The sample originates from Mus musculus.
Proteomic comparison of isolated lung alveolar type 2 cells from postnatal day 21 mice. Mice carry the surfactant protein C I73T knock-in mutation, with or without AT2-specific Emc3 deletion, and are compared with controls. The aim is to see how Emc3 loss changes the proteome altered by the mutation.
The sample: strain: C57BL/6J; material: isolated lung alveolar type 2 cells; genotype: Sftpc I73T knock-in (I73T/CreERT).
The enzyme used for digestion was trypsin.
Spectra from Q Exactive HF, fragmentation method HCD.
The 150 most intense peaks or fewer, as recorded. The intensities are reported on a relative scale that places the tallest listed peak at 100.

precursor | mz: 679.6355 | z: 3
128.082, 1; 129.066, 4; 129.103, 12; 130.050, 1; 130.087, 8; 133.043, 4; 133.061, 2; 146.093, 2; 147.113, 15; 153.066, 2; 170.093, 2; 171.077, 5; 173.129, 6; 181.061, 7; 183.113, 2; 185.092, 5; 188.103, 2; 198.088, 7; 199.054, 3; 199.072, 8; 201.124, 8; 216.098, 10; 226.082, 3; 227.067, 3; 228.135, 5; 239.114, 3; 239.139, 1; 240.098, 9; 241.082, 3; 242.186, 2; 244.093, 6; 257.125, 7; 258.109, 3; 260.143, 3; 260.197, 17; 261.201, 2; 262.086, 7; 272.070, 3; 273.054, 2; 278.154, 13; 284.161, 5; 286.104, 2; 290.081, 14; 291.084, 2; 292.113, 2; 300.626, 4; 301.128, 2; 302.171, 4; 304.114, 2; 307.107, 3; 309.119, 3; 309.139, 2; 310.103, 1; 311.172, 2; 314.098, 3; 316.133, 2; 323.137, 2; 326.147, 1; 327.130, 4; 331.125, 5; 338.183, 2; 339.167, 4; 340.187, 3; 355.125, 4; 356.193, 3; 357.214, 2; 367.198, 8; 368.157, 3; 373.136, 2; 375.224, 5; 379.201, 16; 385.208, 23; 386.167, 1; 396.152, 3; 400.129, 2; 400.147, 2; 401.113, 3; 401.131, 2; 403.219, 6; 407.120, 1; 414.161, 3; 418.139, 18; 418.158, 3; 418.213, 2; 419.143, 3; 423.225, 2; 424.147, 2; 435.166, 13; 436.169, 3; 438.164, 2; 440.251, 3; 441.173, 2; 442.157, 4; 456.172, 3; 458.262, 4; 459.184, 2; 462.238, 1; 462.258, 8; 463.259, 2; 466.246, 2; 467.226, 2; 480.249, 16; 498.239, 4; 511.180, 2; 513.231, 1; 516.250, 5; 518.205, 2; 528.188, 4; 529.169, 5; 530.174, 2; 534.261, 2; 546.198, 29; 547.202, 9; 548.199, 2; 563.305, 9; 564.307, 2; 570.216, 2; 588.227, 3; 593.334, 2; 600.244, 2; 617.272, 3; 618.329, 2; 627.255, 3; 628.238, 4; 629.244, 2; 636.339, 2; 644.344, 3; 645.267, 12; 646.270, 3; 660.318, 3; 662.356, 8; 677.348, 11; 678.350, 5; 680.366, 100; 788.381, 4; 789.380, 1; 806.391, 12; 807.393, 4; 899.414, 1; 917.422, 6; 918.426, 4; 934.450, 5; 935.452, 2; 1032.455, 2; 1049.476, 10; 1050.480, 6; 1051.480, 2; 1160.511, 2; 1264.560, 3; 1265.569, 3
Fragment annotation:
  129.103 y(1)-H2O
  130.087 y(1)-NH3
  133.043 a(1)
  147.113 y(1)
  242.186 y(2)-H2O
  260.197 y(2)
  261.201 y(2) M+1
  262.086 a(2)
  272.070 b(2)-H2O
  286.104 internal TSD-H2O
  290.081 b(2)
  291.084 b(2) M+1
  304.114 internal TSD
  331.125 internal SQD
  355.125 internal DQE-H2O
  356.193 internal QQV
  357.214 y(3)-H2O
  368.157 internal EQQ-H2O
  373.136 internal DQE
  375.224 y(3)
  386.167 internal EQQ
  400.129 b(3)-H2O
  401.113 b(3)-NH3
  418.139 b(3)
  418.158 internal NTSD
  419.143 b(3) M+1
  459.184 internal QSQD
  462.258 y(4)
  463.259 y(4) M+1
  518.205 a(4)
  528.188 b(4)-H2O
  529.169 b(4)-NH3
  530.174 b(4)-NH3 M+1
  546.198 b(4)
  547.202 b(4) M+1
  563.305 y(5)
  564.307 y(5) M+1
  617.272 a(5)
  627.255 b(5)-H2O
  628.238 b(5)-NH3
  629.244 b(5)-NH3 M+1
  645.267 b(5)
  646.270 b(5) M+1
  660.318 y(6)-NH3
  677.348 y(6)
  678.350 y(6) M+1
  788.381 y(7)-H2O
  789.380 y(7)-H2O M+1
  806.391 y(7)
  807.393 y(7) M+1
  917.422 y(8)-NH3
  918.426 y(8)-NH3 M+1
  934.450 y(8)
  935.452 y(8) M+1
  1032.455 y(9)-NH3
  1049.476 y(9)
  1050.480 y(9) M+1
  1051.480 y(9) M+2
  1160.511 y(10)-NH3
  1264.560 y(11)
  1265.569 y(11) M+1
Leading candidate: C[+57.0215]EQQVQSQDQENTSDLK (confidence 99%)
PTMs: carbamidomethylation on C1 | Formula: C79H129N25O36S | Cleavages seen: 14 of 16 | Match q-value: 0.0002 | Species: Mus musculus | Observed mass: 2035.885 Da | Order not shown by the fragments: C1-E2, S7-Q8